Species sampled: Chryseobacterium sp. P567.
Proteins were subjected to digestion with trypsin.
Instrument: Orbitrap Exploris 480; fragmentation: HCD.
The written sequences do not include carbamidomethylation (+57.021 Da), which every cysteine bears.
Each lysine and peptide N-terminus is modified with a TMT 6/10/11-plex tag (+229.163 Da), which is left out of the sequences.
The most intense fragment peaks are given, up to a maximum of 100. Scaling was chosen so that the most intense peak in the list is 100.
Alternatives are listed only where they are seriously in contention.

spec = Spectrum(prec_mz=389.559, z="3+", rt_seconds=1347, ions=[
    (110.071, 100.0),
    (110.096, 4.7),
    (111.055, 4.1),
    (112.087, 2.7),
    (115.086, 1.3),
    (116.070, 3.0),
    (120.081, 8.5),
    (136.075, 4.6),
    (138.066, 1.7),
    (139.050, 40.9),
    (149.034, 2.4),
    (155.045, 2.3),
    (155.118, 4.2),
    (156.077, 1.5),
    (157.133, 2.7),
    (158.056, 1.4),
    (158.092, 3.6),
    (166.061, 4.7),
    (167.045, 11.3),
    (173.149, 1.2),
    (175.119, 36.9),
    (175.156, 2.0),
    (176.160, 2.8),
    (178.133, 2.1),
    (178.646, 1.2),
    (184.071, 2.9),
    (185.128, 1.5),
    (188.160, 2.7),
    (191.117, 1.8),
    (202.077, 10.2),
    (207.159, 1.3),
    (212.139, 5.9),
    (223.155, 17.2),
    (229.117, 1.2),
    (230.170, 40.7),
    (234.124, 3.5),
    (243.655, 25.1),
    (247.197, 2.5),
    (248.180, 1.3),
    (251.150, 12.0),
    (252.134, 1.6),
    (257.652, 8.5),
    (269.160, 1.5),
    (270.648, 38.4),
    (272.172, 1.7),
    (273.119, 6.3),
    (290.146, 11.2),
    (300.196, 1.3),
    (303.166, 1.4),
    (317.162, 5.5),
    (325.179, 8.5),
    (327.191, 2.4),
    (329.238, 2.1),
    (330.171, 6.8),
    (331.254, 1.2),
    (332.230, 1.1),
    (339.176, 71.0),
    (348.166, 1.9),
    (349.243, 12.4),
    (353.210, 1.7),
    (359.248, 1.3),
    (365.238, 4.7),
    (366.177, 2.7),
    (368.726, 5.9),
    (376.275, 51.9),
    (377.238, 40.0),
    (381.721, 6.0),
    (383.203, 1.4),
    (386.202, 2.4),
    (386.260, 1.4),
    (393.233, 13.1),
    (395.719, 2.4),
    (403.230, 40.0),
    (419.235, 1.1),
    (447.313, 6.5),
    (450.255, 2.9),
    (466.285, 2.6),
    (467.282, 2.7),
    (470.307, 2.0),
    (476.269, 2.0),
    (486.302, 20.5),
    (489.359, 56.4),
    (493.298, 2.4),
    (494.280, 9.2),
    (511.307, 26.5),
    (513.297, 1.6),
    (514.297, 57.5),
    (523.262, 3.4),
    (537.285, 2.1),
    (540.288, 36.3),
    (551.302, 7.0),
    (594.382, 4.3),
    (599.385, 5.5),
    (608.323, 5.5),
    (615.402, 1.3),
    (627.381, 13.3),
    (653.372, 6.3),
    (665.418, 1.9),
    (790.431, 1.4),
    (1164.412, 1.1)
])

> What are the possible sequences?
FHLHIDR
How sure: 98%

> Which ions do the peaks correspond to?
175.119,y(1)
290.146,y(2)
403.230,y(3)
540.288,y(4)
270.648,y(4)++
653.372,y(5)
327.191,y(5)++
790.431,y(6)
395.719,y(6)++
377.238,b(1)
514.297,b(2)
257.652,b(2)++
627.381,b(3)
158.092,y(1)-NH3
273.119,y(2)-NH3
386.202,y(3)-NH3
523.262,y(4)-NH3
349.243,a(1)
486.302,a(2)
599.385,a(3)
223.155,internal HL-CO
229.117,internal ID
251.150,internal HL
366.177,internal HID
110.071,imm. H
112.087,imm. R-NH3
120.081,imm. F
230.170,tag ion

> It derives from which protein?
Class I SAM-dependent RNA methyltransferase (EG352_21880, A0AAD0YZI5, Chryseobacterium indologenes), residues 143 to 149 (shared; other genes: 5).